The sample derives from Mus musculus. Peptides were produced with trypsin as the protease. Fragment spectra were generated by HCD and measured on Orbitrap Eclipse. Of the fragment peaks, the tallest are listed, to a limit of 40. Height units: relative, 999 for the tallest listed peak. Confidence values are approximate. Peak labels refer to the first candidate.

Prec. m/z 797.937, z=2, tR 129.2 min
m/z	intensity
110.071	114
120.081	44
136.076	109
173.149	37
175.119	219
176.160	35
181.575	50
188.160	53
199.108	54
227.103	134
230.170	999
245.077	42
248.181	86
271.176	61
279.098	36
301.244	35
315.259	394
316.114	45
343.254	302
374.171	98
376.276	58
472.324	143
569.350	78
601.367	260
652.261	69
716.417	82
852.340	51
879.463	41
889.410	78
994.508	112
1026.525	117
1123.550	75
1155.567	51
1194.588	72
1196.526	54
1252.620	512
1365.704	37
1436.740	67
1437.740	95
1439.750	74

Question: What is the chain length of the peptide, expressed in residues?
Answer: Its length is 11 residues.

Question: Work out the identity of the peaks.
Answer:
175.119 → y1 +R
472.324 → y4 +ALL
601.367 → y5 +E
879.463 → y7 +YD
1026.525 → y8 +F
1155.567 → y9 +E
1252.620 → y10 +P
343.254 → b1 +(tmt)-L
569.350 → b3 +PE
716.417 → b4 +F
994.508 → b6 +YD
1123.550 → b7 +E
1194.588 → b8 +A
271.176 → y2-NH3
315.259 → a1
199.108 → int. PE-CO
227.103 → int. PE
245.077 → int. DE
279.098 → int. YD
316.114 → int. DEA
374.171 → int. PEF
652.261 → int. PEFYD
120.081 → imm F
136.076 → imm Y
230.170 → cleaved tag

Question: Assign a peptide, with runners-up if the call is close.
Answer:
1) (tmt)-LPEFYDEALLR [near certain]

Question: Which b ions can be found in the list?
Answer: b1, b3, b4, b6, b7 and b8.